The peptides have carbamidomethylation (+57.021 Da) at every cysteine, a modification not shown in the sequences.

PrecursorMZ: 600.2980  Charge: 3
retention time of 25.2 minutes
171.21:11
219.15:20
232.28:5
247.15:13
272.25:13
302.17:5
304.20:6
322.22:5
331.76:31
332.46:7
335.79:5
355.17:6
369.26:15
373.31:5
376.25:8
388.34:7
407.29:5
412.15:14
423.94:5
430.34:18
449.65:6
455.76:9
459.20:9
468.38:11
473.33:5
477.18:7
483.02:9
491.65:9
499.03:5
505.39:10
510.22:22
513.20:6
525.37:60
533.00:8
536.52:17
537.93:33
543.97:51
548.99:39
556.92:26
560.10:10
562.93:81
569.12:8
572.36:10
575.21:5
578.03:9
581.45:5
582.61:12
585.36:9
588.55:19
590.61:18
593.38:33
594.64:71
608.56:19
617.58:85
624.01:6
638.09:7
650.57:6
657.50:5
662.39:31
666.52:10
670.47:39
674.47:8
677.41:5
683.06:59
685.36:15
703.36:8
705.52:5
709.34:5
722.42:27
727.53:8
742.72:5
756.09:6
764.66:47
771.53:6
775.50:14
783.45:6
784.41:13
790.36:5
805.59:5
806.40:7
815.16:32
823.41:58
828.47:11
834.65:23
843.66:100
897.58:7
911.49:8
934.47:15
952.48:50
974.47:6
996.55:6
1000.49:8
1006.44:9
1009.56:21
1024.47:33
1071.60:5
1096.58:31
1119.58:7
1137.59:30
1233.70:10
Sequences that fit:
- IGTYMHSYALHGVHGR, probability 0.99
Modifications: none; Calculated monoisotopic mass: 1797.8733 Da; Error: -0.6 ppm; Explained intensity: 61%; Bond coverage: 14 of 15; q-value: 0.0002; Neutral mass: 1797.872 Da; Order not fixed by the main ion series: G15-R16
Peak identities:
- y15²⁺, 843.66
- y11²⁺, 617.58
- y15³⁺, 562.93
- precursor-H2O³⁺, 594.64
- y5, 525.37
- y12²⁺, 683.06
- y14³⁺, 543.97
- y13²⁺, 764.66
- y10²⁺, 548.99
- b9, 1024.47
- y14²⁺, 815.16
- y6, 662.39
- y6²⁺, 331.76
- y10, 1096.58
- b10, 1137.59
- y15-H2O²⁺, 834.65
- y13³⁺, 510.22
- y9, 1009.56
- y11-H2O²⁺, 608.56
- b6-H2O, 685.36
- y3, 369.26
- y7, 775.50
- y11³⁺, 412.15
- b3, 272.25
- b14²⁺, 784.41
- b2, 171.21
- y4 or b8-H2O²⁺, 468.38
- y11, 1233.70
- y9²⁺, 505.39
- b12²⁺, 666.52
- y12³⁺, 455.76
- b9-H2O, 1006.44
- b6, 703.36
- y7²⁺, 388.34
- b10-H2O, 1119.58
- b8²⁺, 477.18
- y8²⁺, 423.94
- y2, 232.28
- a4, 407.29
- b7, 790.36

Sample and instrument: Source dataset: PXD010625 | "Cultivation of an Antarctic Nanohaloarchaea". Experimental condition: run type: fraction series; organism: Candidatus Nanohaloarchaeum antarcticus with Halorubrum lacusprofundi (enrichment co-culture); material: cells (whole cell protein extract); extract: SDS-PAGE gel slice, in-gel trypsin digest; fraction: gel slice below 52 kDa. Digestion protease: trypsin. Acquisition instrument: Orbitrap Fusion Lumos. Fragment tolerance: 0.5 m/z.